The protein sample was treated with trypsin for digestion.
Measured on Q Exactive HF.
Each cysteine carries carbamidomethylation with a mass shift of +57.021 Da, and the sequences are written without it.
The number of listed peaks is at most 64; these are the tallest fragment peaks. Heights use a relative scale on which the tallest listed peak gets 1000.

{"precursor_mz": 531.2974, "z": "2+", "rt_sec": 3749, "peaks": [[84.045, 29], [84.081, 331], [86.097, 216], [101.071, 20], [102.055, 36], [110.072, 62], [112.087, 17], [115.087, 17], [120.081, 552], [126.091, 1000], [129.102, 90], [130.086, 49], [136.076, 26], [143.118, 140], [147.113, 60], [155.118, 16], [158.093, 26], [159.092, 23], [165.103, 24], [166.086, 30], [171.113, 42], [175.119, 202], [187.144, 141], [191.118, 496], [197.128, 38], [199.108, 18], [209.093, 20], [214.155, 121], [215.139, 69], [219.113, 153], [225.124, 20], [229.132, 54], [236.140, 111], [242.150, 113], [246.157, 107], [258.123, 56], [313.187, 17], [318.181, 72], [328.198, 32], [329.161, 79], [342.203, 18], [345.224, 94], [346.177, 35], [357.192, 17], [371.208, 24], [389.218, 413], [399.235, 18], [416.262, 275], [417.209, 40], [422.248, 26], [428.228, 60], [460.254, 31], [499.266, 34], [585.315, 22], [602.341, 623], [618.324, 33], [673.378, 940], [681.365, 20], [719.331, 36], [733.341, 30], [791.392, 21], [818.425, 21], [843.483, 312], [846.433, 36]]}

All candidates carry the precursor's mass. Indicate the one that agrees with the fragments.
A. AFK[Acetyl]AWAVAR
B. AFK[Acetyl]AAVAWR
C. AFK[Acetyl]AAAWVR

Final answer: A, AFK[Acetyl]AWAVAR. Matched b and y ions per candidate: 11 for A, 8 for B and 8 for C.

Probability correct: 0.90
Labelled peaks: y1 175.119; y2 246.157; y3 345.224; y4 416.262; y5 602.341; y6 673.378; y7 843.483; y7 2+ 422.248; b2 219.113; b3 389.218; b4 460.254; y1-NH3 158.093; y2-NH3 229.132; y3-NH3 328.198; y4-NH3 399.235; y5-NH3 585.315; b3-H2O 371.208; a2 191.118; int AV 171.113; int K[Acetyl]A-CO 214.155; int K[Acetyl]A 242.150; int AW 258.123; int FK[Acetyl] 318.181; int AWA 329.161; int WAV 357.192; int K[Acetyl]AW 428.228; int K[Acetyl]AWA 499.266; imm. R-NH3 112.087; imm. F 120.081; imm. K(ac)-NH3 126.091; imm. K(ac) 143.118; imm. W 159.092